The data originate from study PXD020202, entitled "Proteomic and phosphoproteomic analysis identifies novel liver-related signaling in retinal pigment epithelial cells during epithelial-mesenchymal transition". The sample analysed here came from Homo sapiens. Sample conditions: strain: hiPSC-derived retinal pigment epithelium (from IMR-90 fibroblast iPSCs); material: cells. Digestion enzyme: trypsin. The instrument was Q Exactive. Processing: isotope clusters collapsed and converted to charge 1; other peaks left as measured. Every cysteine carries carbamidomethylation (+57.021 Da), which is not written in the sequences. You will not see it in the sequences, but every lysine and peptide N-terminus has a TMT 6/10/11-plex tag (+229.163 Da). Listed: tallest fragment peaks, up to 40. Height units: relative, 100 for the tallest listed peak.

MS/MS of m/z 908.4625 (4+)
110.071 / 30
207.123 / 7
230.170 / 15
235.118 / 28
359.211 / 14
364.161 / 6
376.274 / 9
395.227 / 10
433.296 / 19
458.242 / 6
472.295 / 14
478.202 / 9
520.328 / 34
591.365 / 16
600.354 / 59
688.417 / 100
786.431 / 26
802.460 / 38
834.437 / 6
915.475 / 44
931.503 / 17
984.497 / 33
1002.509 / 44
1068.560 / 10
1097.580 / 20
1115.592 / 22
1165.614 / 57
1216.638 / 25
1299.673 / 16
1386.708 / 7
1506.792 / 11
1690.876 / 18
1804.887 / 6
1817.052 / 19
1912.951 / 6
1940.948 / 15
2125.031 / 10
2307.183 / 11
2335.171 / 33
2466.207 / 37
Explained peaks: y1+ +K = 376.27; y2+ +G = 433.30; y3+ +S = 520.33; y4+ +A = 591.37; y5+ +P = 688.42; y6+ +N = 802.46; y7+ +E = 931.50; y8+ +H = 1068.56; y9+ +P = 1165.61; y12+ +PLM = 1506.79; y14+ +PS = 1690.88; b1+ +E = 359.21; b2+ +I = 472.30; b3+ +Q = 600.35; b4+ +W = 786.43; b5+ +E = 915.48; b6+ +S = 1002.51; b7+ +L = 1115.59; b8+ +T = 1216.64; b16+ = 1940.95; b18+ +PS = 2125.03; b20+ +PL = 2335.17; b21+ +M = 2466.21; b6-H2O+ = 984.50; b7-H2O+ = 1097.58; b9-H2O+ = 1299.67; b10-H2O+ = 1386.71; a16+ = 1912.95; a20+ = 2307.18; internal HP-CO = 207.12; internal HP = 235.12; internal PHE = 364.16; internal PSPL = 395.23; internal PHEN = 478.20; imm(H) = 110.07; tag ion = 230.17
Candidate sequences:
1. EIQWESLTTSAAEGAHPSPLMPHENPASGK: 0.99
PTMs: only the fixed ones
Elemental formula: C153[13C]8H250N40[15N]2O51S
Share of listed intensity explained: 96%
Backbone bonds with an ion: 20 of 29
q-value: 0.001
Protein: G-protein coupled receptor 143 (GPR143, P51810)
Species: Homo sapiens